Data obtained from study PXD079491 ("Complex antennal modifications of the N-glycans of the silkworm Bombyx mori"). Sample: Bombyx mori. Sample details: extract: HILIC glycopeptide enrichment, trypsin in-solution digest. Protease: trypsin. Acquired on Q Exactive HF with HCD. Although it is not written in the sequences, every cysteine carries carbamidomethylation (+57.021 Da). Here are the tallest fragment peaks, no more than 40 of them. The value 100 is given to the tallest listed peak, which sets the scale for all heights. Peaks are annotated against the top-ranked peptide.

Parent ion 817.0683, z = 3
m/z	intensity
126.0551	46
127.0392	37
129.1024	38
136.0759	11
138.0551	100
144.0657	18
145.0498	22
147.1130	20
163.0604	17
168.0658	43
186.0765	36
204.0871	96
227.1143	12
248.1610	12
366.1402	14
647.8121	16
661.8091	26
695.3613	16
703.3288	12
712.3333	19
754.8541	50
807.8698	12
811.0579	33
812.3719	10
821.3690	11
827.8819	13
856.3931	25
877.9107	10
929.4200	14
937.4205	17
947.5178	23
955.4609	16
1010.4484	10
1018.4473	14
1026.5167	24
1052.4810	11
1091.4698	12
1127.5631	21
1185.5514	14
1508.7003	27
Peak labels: 129.1024 = y1-18, 811.0579 = parent-18^3+, 661.8091 = b11^2+, 1026.5167 = y10, 1127.5631 = y11, 147.1130 = y1, 712.3333 = b6, 695.3613 = y7, 955.4609 = b8, 1185.5514 = b10, 227.1143 = b2-17, 703.3288 = b12-18^2+, 248.1610 = y2, 821.3690 = b14^2+, 877.9107 = b15^2+, 812.3719 = b14-18^2+
ID: SRPEQNKDTEHTSMIGTTTSTK
Match probability: 90%
Modified residues: none
Error: +11.4 ppm
Share of listed intensity explained: 30%
Protein: Titin-like protein (Bmtitin1, Q8T102)
Precursor neutral mass: 2448.183 Da